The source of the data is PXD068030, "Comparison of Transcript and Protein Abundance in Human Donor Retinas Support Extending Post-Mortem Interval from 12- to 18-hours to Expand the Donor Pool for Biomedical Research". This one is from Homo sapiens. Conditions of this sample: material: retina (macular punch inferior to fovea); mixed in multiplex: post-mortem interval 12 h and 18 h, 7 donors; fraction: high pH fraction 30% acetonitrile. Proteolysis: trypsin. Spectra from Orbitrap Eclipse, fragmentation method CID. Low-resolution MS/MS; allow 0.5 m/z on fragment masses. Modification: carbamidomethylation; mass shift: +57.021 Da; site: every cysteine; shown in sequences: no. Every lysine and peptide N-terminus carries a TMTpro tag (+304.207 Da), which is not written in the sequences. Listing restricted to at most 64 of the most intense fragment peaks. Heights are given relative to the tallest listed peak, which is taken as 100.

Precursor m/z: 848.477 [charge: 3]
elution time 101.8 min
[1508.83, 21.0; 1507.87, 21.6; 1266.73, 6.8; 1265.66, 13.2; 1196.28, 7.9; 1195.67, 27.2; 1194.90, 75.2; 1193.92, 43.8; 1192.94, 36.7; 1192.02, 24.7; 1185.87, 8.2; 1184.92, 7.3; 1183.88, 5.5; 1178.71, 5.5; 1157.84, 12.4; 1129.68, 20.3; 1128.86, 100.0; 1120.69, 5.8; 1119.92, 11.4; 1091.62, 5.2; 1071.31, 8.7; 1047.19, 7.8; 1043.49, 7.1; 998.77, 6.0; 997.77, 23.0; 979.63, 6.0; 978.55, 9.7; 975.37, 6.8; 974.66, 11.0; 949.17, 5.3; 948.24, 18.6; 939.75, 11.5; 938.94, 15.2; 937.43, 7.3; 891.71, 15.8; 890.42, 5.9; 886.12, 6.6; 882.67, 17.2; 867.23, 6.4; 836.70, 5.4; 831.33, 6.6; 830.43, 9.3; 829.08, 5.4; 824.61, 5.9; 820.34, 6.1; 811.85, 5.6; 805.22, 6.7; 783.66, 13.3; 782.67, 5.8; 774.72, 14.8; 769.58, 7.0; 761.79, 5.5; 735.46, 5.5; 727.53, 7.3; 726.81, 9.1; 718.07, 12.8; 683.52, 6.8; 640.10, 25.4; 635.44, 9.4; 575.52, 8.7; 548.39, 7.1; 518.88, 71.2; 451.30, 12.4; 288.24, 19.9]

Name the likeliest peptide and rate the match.
SKPDLESSLESLVFDLR (confident, 99%)

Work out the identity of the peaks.
288.24: y2, 518.88: b4²⁺, 575.52: b5²⁺, 640.10: b6²⁺, 683.52: b7²⁺, 718.07: b8-H2O²⁺ or y16³⁺, 726.81: b8²⁺, 774.72: b9-H2O²⁺, 783.66: b9²⁺, 811.85: y14²⁺, 824.61: b2, 882.67: b11-H2O²⁺, 891.71: b11²⁺, 948.24: b12²⁺, 978.55: y8, 979.63: y8+i, 997.77: b13²⁺, 1071.31: b14²⁺, 1091.62: y9, 1119.92: b15-H2O²⁺, 1128.86: b15²⁺, 1178.71: y10, 1265.66: y11, 1266.73: y11+i, 1507.87: y13, 1508.83: y13+i

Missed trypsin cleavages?
No, none.

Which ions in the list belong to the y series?
y2, y8, y9, y10, y11, y13 and y14.